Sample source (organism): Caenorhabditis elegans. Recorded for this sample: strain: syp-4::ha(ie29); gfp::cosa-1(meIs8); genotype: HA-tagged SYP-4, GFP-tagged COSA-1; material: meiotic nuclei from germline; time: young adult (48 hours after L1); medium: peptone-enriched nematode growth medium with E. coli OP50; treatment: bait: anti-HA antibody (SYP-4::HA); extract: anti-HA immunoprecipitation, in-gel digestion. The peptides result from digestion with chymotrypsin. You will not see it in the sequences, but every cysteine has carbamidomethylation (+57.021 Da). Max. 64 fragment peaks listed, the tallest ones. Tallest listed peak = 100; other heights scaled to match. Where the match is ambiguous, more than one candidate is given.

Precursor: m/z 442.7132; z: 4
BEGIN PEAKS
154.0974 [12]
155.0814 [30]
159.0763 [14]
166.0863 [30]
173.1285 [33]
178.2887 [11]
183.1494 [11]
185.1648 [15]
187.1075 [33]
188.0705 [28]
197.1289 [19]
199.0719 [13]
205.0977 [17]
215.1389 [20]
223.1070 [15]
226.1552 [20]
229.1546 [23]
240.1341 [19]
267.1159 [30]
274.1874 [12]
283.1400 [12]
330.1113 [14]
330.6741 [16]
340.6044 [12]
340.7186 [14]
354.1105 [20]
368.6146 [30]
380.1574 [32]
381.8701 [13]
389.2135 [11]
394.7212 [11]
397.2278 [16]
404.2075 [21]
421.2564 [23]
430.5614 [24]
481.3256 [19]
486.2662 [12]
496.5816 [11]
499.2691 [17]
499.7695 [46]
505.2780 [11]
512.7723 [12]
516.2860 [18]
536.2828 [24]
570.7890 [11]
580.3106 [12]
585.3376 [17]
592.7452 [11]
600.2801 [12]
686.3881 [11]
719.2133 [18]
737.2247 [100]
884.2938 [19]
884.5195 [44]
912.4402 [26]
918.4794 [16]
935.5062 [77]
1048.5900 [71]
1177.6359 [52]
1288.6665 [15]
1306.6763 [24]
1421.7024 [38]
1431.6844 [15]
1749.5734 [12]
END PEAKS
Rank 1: QAM[Oxidation]DEEIKRDDRVF
Posterior probability: 99%
Molecular formula: C73H118N22O27S; Theoretical neutral mass: 1766.8257 Da; Bond coverage: 9 of 13; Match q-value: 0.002; Protein match: Pyruvate dehydrogenase E1 component subunit beta, mitochondrial (pdhb-1, O44451); Residues: 33-46; Observed mass: 1766.824 Da; Cleavage: one end was not made by the enzyme
Ion assignments: 166.0863 [y1] | 283.1400 [b3-CH4SO] | 330.1113 [b3-NH3] | 404.2075 [y6²⁺] | 421.2564 [y3] | 516.2860 [y8-NH3²⁺] | 536.2828 [y4] | 580.3106 [y9-H2O²⁺] | 918.4794 [y7-NH3] | 935.5062 [y7] | 1048.5900 [y8] | 1177.6359 [y9] | 1288.6665 [y10-H2O] | 1306.6763 [y10] | 1421.7024 [y11]